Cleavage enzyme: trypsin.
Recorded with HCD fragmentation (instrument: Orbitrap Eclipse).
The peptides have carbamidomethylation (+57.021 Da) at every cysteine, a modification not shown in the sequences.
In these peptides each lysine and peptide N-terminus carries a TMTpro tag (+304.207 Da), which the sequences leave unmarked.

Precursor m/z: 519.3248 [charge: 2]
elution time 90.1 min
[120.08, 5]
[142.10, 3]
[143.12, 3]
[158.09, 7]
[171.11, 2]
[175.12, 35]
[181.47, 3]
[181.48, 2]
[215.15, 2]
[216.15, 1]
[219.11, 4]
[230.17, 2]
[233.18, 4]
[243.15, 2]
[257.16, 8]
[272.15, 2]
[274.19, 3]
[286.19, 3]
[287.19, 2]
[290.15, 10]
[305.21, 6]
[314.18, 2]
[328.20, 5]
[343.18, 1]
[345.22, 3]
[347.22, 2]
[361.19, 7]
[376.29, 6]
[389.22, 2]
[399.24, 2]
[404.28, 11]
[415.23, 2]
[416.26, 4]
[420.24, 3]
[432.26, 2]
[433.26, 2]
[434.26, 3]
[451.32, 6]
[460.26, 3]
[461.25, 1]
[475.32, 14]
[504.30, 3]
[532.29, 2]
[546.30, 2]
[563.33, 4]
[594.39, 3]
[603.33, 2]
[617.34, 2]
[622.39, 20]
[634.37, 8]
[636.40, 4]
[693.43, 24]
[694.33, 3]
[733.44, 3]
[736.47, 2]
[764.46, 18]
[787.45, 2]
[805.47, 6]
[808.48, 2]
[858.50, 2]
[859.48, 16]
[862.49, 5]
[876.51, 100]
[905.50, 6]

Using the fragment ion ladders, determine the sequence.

Neutral precursor mass: 1036.635 Da, from m/z 519.3248 at charge 2+.

y ions in order from the C-terminus, measured from water plus a proton (19.018):
y1 175.12: +156.10 = R
y2 274.19: +99.07 = V
y3 345.22: +71.03 = A
y4 416.26: +71.04 = A
y5 563.33: +147.07 = F
y6 634.37: +71.04 = A
How far from the last y ion to MH+? 403.27 = V with the terminal +304.21

In the b series, reading runs from the N-terminus and begins at a proton (1.007):
b1 404.28: +403.27 = V with the terminal +304.21
b2 475.32: +71.04 = A
b3 622.39: +147.07 = F
b4 693.43: +71.04 = A
b5 764.46: +71.03 = A
Last b -> MH+ - H2O (whole peptide): 255.17 = possibly R + V

Spectrum assigned to VAFAAVR (calc. 1036.635 Da).

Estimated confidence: 0.99
Peaks accounted for: 175.12 y1, 693.43 b4, 622.39 b3, 764.46 b5, 475.32 b2, 404.28 b1, 290.15 internal-AFA, 257.16 y2-NH3, 634.37 y6, 361.19 internal-AFAA, 158.09 y1-NH3, 376.29 a1, 305.21 intact tag, 328.20 y3-NH3, 120.08 imm F, 219.11 internal-AF, 563.33 y5, 416.26 y4, 274.19 y2, 345.22 y3, 143.12 internal-AV-CO, 594.39 a3, 546.30 y5-NH3, 399.24 y4-NH3, 171.11 internal-AV, 389.22 internal-FAAV, 736.47 a5, 617.34 y6-NH3